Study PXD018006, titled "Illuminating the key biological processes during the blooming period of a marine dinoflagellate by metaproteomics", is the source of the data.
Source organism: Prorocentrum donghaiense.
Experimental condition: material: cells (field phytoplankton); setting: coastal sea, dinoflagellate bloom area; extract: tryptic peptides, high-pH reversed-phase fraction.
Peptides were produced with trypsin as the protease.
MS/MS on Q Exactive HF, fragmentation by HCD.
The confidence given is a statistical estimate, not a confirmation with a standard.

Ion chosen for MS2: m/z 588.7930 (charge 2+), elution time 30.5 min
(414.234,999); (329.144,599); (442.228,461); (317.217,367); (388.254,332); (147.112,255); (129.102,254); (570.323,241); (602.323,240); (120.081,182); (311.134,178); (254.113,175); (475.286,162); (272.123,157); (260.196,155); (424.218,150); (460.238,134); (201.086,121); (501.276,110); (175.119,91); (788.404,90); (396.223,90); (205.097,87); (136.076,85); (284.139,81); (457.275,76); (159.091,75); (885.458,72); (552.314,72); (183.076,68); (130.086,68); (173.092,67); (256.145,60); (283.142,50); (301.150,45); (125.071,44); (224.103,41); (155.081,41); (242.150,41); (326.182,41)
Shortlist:
1) FGSPWTSAPAR (prob. 0.90)
Mods: none
Chemical formula: C54H77N15O15
Precursor error: -0.8 ppm
Matched intensity: 15%
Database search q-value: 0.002
Source protein: Reverse transcriptase Ty1/copia-type domain-containing protein (PCOR1329_LOCUS85244, A0ABN9YK40)
Position in protein: 1345-1355
Precursor neutral mass: 1175.571 Da
Order not fixed by the main ion series: F1-G2, S7-A10
Ion assignments: 120.081 [imm. F]; 159.091 [imm. W]; 175.119 [y(1)]; 205.097 [b(2)]; 326.182 [y(3)-NH3]; 501.276 [y(5)]; 602.323 [y(6)]; 788.404 [y(7)]; 885.458 [y(8)]